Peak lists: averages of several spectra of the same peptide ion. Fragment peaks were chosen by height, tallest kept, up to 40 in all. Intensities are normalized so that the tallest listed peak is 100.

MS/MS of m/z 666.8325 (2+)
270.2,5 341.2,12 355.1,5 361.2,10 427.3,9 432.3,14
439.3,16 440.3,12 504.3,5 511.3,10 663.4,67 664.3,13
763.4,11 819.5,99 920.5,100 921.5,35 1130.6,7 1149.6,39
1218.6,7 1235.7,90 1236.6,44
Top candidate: PSIDTGVC(cam)AASVR
Confidence: 99%
Alternative assignments: none
Modifications: carbamidomethylation on C8 | Calculated monoisotopic mass: 1331.6503 Da | Backbone bonds with an ion: 6 of 12 | Source protein: Thiol peroxidase (tpx, P0A862) | Species: Escherichia coli
Labelled peaks:
mz,ion
361.2,y3
432.3,y4
663.4,y6
819.5,y8
920.5,y9
1235.7,y12
1218.6,y12-17
270.2,a3
664.3,y6 13C
921.5,y9 13C
1236.6,y12 13C

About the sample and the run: The sample was obtained from Escherichia coli. Method used for fragmentation: HCD. Fragment tolerance: 0.5 m/z.